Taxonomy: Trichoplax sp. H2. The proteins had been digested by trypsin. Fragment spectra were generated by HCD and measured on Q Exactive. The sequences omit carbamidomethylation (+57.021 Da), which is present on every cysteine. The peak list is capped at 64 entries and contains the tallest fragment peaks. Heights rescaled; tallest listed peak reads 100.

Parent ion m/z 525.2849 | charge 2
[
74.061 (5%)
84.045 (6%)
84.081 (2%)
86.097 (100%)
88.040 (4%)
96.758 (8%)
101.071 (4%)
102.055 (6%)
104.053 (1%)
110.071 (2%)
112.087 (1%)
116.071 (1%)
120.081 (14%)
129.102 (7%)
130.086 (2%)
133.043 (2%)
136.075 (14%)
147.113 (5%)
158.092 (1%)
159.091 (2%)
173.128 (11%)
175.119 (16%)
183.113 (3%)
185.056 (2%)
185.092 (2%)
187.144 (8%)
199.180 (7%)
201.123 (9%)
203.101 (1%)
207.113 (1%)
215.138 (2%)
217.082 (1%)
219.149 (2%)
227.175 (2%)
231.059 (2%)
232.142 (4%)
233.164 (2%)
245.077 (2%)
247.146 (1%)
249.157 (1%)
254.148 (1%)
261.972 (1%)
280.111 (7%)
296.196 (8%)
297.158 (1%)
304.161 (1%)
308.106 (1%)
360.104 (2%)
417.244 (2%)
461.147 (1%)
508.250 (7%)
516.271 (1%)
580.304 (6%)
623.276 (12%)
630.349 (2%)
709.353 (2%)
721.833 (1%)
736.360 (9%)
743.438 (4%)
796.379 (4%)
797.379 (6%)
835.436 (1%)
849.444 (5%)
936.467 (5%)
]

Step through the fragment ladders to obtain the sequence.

The precursor has m/z 525.2849 and charge 2+, which gives a neutral mass of 1048.555 Da.

For the y series, read from the C-terminus and start from water plus a proton (19.018):
y1 175.119: +156.101 = R
y2 232.142: +57.023 = G
y4 508.250: +276.108 = perhaps E + F (order unknown)
y5 623.276: +115.026 = D
y6 736.360: +113.084 = L/I
y7 849.444: +113.084 = L/I
y8 936.467: +87.023 = S
MH+ minus the last y ion: 113.10 = L/I

From these steps alone: LSLLD{276.108}GR. L = Leu or Ile.

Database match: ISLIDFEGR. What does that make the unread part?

The gap of 276.108 is FE, calculated 276.111.
The whole peptide comes to 1048.555 Da, against 1048.555 measured.

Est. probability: 99%
Fragment ions: 84.045 [imm(E-H2O)], 86.097 [imm(L/I)], 88.040 [imm(D)], 102.055 [imm(E)], 112.087 [imm(R-NH3)], 120.081 [imm(F)], 158.092 [y1-NH3+], 173.128 [a2+], 175.119 [y1+], 183.113 [b2-H2O+], 199.180 [int(LI-CO)], 201.123 [b2+], 227.175 [int(LI)], 232.142 [y2+], 296.196 [b3-H2O+], 508.250 [y4+], 623.276 [y5+], 736.360 [y6+], 849.444 [y7+], 936.467 [y8+]
Probable second peptide in the scan: DDETTTLSEYIER (3+), giving 231.059 [b2+], 304.161 [y2+], 360.104 [b3+], 417.244 [y3+], 461.147 [b4+], 580.304 [y4+], 709.353 [y5+], 796.379 [y6+]